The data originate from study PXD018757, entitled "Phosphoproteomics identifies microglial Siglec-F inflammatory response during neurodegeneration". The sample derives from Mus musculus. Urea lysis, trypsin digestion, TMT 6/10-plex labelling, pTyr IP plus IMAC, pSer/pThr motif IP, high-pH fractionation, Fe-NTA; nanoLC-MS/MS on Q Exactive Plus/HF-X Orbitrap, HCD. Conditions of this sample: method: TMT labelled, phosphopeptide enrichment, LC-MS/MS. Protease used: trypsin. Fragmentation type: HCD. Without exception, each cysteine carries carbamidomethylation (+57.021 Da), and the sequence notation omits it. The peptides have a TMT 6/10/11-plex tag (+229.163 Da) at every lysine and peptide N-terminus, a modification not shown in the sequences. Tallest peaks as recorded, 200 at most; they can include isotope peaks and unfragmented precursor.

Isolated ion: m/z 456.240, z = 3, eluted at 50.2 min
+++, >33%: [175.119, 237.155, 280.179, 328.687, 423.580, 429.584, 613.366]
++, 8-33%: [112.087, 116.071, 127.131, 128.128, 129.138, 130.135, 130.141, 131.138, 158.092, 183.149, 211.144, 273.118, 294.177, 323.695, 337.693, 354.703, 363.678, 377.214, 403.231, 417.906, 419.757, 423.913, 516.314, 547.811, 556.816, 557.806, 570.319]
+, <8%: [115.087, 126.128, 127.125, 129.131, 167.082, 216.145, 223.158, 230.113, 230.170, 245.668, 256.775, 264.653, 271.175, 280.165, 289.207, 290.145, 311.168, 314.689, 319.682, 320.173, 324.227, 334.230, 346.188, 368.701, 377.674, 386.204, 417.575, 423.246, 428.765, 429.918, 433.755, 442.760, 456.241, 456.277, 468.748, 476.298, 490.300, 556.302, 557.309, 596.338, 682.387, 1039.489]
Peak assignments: 112.087 imm R-NH3; 126.128 reporter ion; 127.125 reporter ion; 127.131 reporter ion; 128.128 reporter ion; 129.131 reporter ion; 129.138 reporter ion; 130.135 reporter ion; 130.141 reporter ion; 131.138 reporter ion; 158.092 y(1)-NH3; 175.119 y(1); 183.149 internal PL-CO; 211.144 internal PL; 230.170 tag ion; 237.155 b(2)^2; 273.118 y(2)-NH3; 289.207 a(1); 290.145 y(2); 294.177 b(3)^2; 324.227 internal PLL; 328.687 b(4)-H3PO4^2; 377.214 b(5)-H3PO4^2; 377.674 b(4)^2; 386.204 y(3)-NH3; 403.231 y(3); 423.580 prec-H3PO4^3; 423.913 prec-H3PO4^3 isotope; 433.755 b(6)-H3PO4^2; 456.241 prec^3; 490.300 b(7)-H3PO4^2; 516.314 y(4); 547.811 b(8)-H3PO4^2; 570.319 b(3)-NH3; 596.338 y(5)-NH3; 613.366 y(5); 682.387 y(6)-H3PO4
Ranking:
1. SRNS[Phospho]PLLDR: 0.99
PTMs: phosphorylation on S4
Intensity explained: 69%
Source protein: Serine/threonine-protein kinase MARK2 (Mark2, Q05512)
Taxon: Mus musculus
Neutral mass: 1365.698 Da